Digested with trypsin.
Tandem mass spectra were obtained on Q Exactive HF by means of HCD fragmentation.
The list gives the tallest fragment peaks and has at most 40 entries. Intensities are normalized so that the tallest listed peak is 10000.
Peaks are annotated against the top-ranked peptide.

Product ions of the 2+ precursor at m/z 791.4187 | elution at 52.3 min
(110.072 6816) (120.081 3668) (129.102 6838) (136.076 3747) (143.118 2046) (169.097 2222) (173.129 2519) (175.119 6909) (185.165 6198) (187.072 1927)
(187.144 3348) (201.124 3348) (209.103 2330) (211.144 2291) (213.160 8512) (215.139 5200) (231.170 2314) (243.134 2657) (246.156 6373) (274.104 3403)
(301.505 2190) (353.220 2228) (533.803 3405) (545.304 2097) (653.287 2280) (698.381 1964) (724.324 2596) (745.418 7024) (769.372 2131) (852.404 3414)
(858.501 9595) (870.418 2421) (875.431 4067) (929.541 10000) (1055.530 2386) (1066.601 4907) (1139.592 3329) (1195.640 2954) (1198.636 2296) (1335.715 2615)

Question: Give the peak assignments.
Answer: 110.072 (imm H), 173.129 (int. SL-CO), 175.119 (y1), 187.072 (b2), 201.124 (int. SL), 209.103 (int. HA), 215.139 (int. LE-CO), 243.134 (int. LE), 246.156 (y2), 274.104 (b3), 533.803 (y10++), 545.304 (y5), 653.287 (b6), 698.381 (y13++), 724.324 (b7), 745.418 (y7), 858.501 (y8), 929.541 (y9), 1066.601 (y10), 1195.640 (y11)

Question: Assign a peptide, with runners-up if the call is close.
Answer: ADSLEHALSLAVEAR
Match confidence: 99%

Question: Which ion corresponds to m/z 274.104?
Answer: The peak at m/z 274.104 is assigned to b3, which represents the first 3 residues (ADS), charge 1+.

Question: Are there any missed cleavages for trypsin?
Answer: There are none.